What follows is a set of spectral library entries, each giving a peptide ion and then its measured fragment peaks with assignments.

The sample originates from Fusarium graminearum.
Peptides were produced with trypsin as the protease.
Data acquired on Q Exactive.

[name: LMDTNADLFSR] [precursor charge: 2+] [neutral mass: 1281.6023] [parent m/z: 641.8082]
Ion m/z | Int. | annotation
:-: | :-: | :-:
101.0720 | 2.6 | 
104.0535 | 12.9 | imm(M)
110.0721 | 5.8 | 
120.0814 | 12.0 | imm(F)
124.1127 | 5.5 | 
129.1027 | 6.9 | 
130.0659 | 2.0 | 
130.0865 | 4.0 | 
136.0761 | 9.5 | 
147.1134 | 5.5 | 
158.0927 | 3.0 | y1-NH3+
159.0920 | 8.8 | 
169.1340 | 100.0 | 
175.1196 | 15.6 | y1+
183.1133 | 3.0 | 
185.1658 | 2.3 | 
186.0874 | 2.1 | NA internal
189.0872 | 3.5 | DT-CO internal
193.0976 | 5.9 | 
197.1288 | 3.0 | 
199.0720 | 2.3 | DT-H2O internal
201.1236 | 3.0 | DL-CO internal
216.0986 | 3.9 | TN internal
217.0824 | 6.4 | DT internal
217.1375 | 71.1 | a2+
219.0800 | 2.2 | MD-CO internal
228.1054 | 2.4 | 
229.1182 | 2.7 | DL internal
245.1323 | 13.8 | b2+
247.0753 | 7.9 | MD internal
262.1519 | 8.2 | y2+
313.1151 | 2.6 | DTN-H2O internal
330.1119 | 2.2 | MDT-H2O internal
331.1264 | 3.1 | DTN internal
348.1239 | 3.2 | MDT internal
356.1932 | 2.2 | 
360.1602 | 7.6 | b3+
373.2212 | 2.3 | 
392.1928 | 3.1 | y3-NH3+
402.1609 | 3.3 | DTNA internal
409.2206 | 12.0 | y3+
444.2577 | 4.9 | 
461.2111 | 2.0 | b4+
517.1891 | 2.5 | 
522.3054 | 36.1 | y4+
557.3427 | 8.4 | 
583.3941 | 3.7 | 
637.3324 | 24.2 | y5+
670.4280 | 6.6 | 
708.3695 | 23.5 | y6+
783.5115 | 3.3 | 
798.4766 | 2.4 | 
805.3873 | 3.6 | y7-NH3+
822.4130 | 25.4 | y7+
848.9728 | 2.4 | 
854.5580 | 2.0 | 
905.4539 | 2.2 | y8-H2O+
906.4662 | 4.2 | 
923.4608 | 33.4 | y8+
1020.4746 | 9.2 | y9-H2O+
1021.4700 | 10.0 | b9+
1038.4882 | 79.0 | y9+
1142.5703 | 2.2 | 
1169.5305 | 14.8 | y10+
END
Match probability: 0.99

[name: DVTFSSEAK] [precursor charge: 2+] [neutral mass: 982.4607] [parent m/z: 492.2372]
Ion m/z | Int. | annotation
:-: | :-: | :-:
70.0661 | 5.8 | 
72.0817 | 15.5 | imm(V)
74.0610 | 6.2 | imm(T)
84.0453 | 1.6 | imm(E-H2O)
84.0816 | 6.2 | imm(K-NH3)
86.0973 | 7.2 | 
88.0400 | 3.9 | a1+
101.0718 | 1.5 | 
102.0557 | 2.0 | imm(E)
110.0719 | 1.8 | 
120.0814 | 7.3 | imm(F)
127.0871 | 6.5 | 
129.1028 | 8.9 | y1-H2O+
130.0865 | 3.9 | y1-NH3+
136.0760 | 2.4 | 
142.0867 | 6.5 | 
147.1131 | 7.6 | y1+
169.0975 | 5.9 | 
170.0812 | 1.8 | 
175.0718 | 1.3 | SS internal
175.1195 | 2.1 | 
178.0535 | 2.2 | 
187.1083 | 100.0 | a2+
200.1398 | 2.7 | y2-H2O+
201.0877 | 1.4 | EA internal
201.1241 | 1.1 | y2-NH3+
207.1130 | 1.0 | FS-CO internal
215.1033 | 19.3 | b2+
217.0816 | 1.9 | SE internal
218.1506 | 13.9 | y2+
221.1291 | 17.2 | TF-CO internal
231.1141 | 1.1 | TF-H2O internal
235.1081 | 1.1 | FS internal
249.1241 | 5.8 | TF internal
270.1458 | 1.0 | 
286.1042 | 2.8 | SSE-H2O internal
288.1195 | 1.4 | SEA internal
298.1409 | 4.2 | b3-H2O+
304.1125 | 2.7 | SSE internal
316.1515 | 3.0 | b3+
318.1458 | 1.1 | TFS-H2O internal
329.1828 | 3.0 | y3-H2O+
336.1559 | 1.4 | TFS internal
347.1947 | 2.0 | y3+
357.1415 | 1.1 | 
375.1555 | 2.0 | 
376.1870 | 1.2 | y7-H2O++
405.1792 | 1.9 | 
417.2158 | 1.6 | 
434.2264 | 5.9 | y4+
503.2502 | 1.4 | y5-H2O+
516.2120 | 1.2 | 
521.2581 | 23.9 | y5+
534.2188 | 2.0 | 
605.2602 | 1.4 | 
668.3265 | 12.0 | y6+
751.3661 | 2.0 | y7-H2O+
769.3748 | 26.5 | y7+
END
Match probability: 0.99

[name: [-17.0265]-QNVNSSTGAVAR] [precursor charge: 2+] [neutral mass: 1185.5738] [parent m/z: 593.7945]
Ion m/z | Int. | annotation
:-: | :-: | :-:
84.0454 | 14.2 | a1+
84.0817 | 17.4 | 
86.0973 | 27.7 | 
87.0562 | 13.5 | imm(N)
112.0874 | 6.2 | imm(R-NH3)
129.1026 | 16.7 | 
149.0454 | 7.3 | 
157.0615 | 7.9 | 
167.0559 | 5.7 | 
174.0882 | 12.3 | NS-CO internal
175.1196 | 46.7 | y1+
178.0533 | 10.6 | 
184.1078 | 10.9 | 
186.1239 | 10.0 | NV-CO internal
202.0438 | 6.2 | 
202.0826 | 30.5 | NS internal
214.1191 | 21.5 | NV internal
221.0850 | 11.5 | 
226.0833 | 30.8 | b2+
229.1311 | 7.1 | y2-NH3+
239.0962 | 15.1 | 
246.1568 | 48.1 | y2+
272.1721 | 87.5 | 
280.1301 | 29.9 | 
281.0514 | 7.5 | 
285.0105 | 43.7 | 
297.1566 | 64.0 | a3+
299.0627 | 18.5 | 
307.1402 | 5.8 | b3-H2O+
311.1733 | 5.9 | 
313.1748 | 6.7 | 
325.1508 | 45.2 | b3+
328.1989 | 8.3 | y3-NH3+
345.2248 | 35.5 | y3+
355.0709 | 92.9 | 
377.1475 | 12.2 | 
394.1732 | 13.5 | 
400.9837 | 7.3 | 
416.2633 | 18.8 | y4+
422.7193 | 7.0 | y9-H2O++
423.2145 | 7.9 | y9-NH3++
439.1933 | 16.8 | b4+
473.2852 | 85.2 | y5+
508.2178 | 8.5 | b5-H2O+
509.2019 | 7.7 | b5-NH3+
523.3292 | 6.0 | 
526.2281 | 21.5 | b5+
566.3717 | 6.9 | 
574.3329 | 80.7 | y6+
625.3411 | 16.6 | 
661.3648 | 100.0 | y7+
712.3726 | 14.6 | 
730.3857 | 9.1 | y8-H2O+
748.3979 | 99.8 | y8+
758.3752 | 8.1 | 
799.3837 | 10.9 | 
827.4063 | 7.7 | 
844.4271 | 9.2 | y9-H2O+
845.4129 | 33.9 | y9-NH3+
862.4404 | 65.1 | y9+
863.4328 | 22.0 | 
873.3972 | 10.1 | 
973.4845 | 6.2 | 
974.5097 | 9.0 | 
END
Match probability: 0.99

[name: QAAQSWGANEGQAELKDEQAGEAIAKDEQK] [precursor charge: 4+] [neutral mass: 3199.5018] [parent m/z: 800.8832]
Ion m/z | Int. | annotation
:-: | :-: | :-:
227.1759 | 34.0 | 
244.0919 | 6.9 | NE internal
246.1243 | 9.6 | SW-CO internal
254.1134 | 12.7 | b3-NH3+
257.1606 | 9.1 | y2-H2O+
258.1090 | 6.7 | EQ internal
258.1452 | 9.0 | y2-NH3+
271.1405 | 31.7 | b3+
274.1194 | 7.5 | SW internal
275.1714 | 11.9 | y2+
372.1533 | 6.6 | GANE internal
381.1861 | 6.2 | b4-H2O+
382.1734 | 12.2 | b4-NH3+
401.1667 | 8.3 | 
404.2136 | 8.6 | y3+
415.1822 | 7.6 | 
469.2068 | 10.6 | b5-NH3+
487.2327 | 6.5 | 
519.2438 | 15.5 | y4+
520.2396 | 10.9 | 
528.2703 | 9.0 | 
544.7841 | 6.9 | y10++
647.3365 | 18.3 | y5+
718.3719 | 41.5 | y6+
729.3449 | 6.8 | 
766.8652 | 8.0 | 
782.3585 | 6.7 | b8-H2O+
796.6310 | 9.5 | precursor-NH3++++
796.8807 | 18.5 | precursor-NH3++++ M+1
814.3770 | 9.8 | 
830.4119 | 8.3 | y15++
830.9080 | 9.8 | y15++ M+1
831.4564 | 23.0 | y7+
844.0748 | 25.3 | 
871.4250 | 6.8 | 
886.9525 | 7.0 | y16++
887.4564 | 12.0 | y16++ M+1
900.4282 | 6.6 | 
902.4993 | 23.1 | y8+
905.7642 | 7.2 | y25+++
906.4245 | 7.4 | 
935.1108 | 11.9 | 
942.4695 | 7.1 | y17-H2O++
951.9816 | 7.6 | 
973.4594 | 100.0 | 
986.9920 | 14.6 | y18++
987.4929 | 28.7 | y18++ M+1
1013.4890 | 8.3 | 
1043.0106 | 6.8 | 
1051.0248 | 6.8 | y19++
1071.5144 | 8.7 | 
1079.5295 | 26.3 | y20++
1088.5702 | 22.0 | y10+
1102.5011 | 7.2 | 
1144.0582 | 7.7 | y21++
1159.5562 | 26.0 | 
1201.0750 | 10.2 | y22++
1257.5511 | 6.2 | 
1265.1262 | 22.2 | y24++
1274.5415 | 28.9 | 
1358.6321 | 6.8 | 
1373.6230 | 22.4 | 
1402.1810 | 9.7 | 
1531.7196 | 8.5 | y14+
END
Match probability: 0.99

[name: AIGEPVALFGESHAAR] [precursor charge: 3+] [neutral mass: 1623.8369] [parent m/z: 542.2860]
Ion m/z | Int. | annotation
:-: | :-: | :-:
120.0813 | 22.4 | imm(F)
129.1024 | 3.2 | 
132.1022 | 2.9 | 
136.0762 | 20.0 | 
141.0660 | 3.1 | 
147.1132 | 2.6 | 
157.1340 | 100.0 | a2+
159.0767 | 5.5 | GE-CO internal
169.1340 | 52.2 | PV-CO internal
171.1134 | 5.3 | IG internal
175.1195 | 8.9 | y1+
181.0975 | 2.4 | 
185.1290 | 32.3 | b2+
187.0716 | 12.4 | GE internal
187.1447 | 7.1 | 
197.1290 | 31.1 | PV internal
215.1396 | 14.4 | 
233.1498 | 30.7 | 
242.1507 | 20.6 | b3+
246.1572 | 3.0 | y2+
258.1081 | 3.7 | 
265.1185 | 6.5 | 
268.1662 | 48.8 | PVA internal
280.1667 | 2.9 | 
283.1449 | 44.4 | 
284.1245 | 8.0 | GEP internal
311.1400 | 16.4 | 
317.1933 | 5.6 | y3+
343.2003 | 4.9 | a4+
353.2561 | 9.5 | 
364.1784 | 2.8 | y7++
364.6804 | 2.9 | 
366.1830 | 2.7 | 
371.1936 | 4.5 | b4+
378.2033 | 11.1 | 
379.1981 | 2.6 | 
381.2507 | 10.2 | PVAL internal
383.1907 | 2.7 | GEPV internal
390.2025 | 4.9 | 
394.1761 | 3.1 | 
412.1877 | 9.9 | 
419.2242 | 3.4 | 
437.7122 | 11.8 | y8++
454.2455 | 7.2 | 
455.2395 | 4.0 | 
494.2508 | 4.9 | y9++
525.2736 | 6.9 | 
529.7746 | 10.4 | y10++
567.3167 | 3.5 | b6+
579.3082 | 3.1 | y11++
627.8337 | 14.3 | y12++
628.3365 | 15.6 | y12++ M+1
629.2723 | 2.6 | 
670.3292 | 9.5 | y6+
710.3275 | 2.7 | y7-NH3+
727.3504 | 55.1 | y7+
857.4052 | 3.5 | 
874.4189 | 78.2 | y8+
987.5035 | 34.7 | y9+
1041.5248 | 2.9 | 
1058.5413 | 51.5 | y10+
1157.6044 | 9.0 | y11+
1254.6465 | 3.6 | 
1255.6619 | 4.4 | 
END
Match probability: 0.99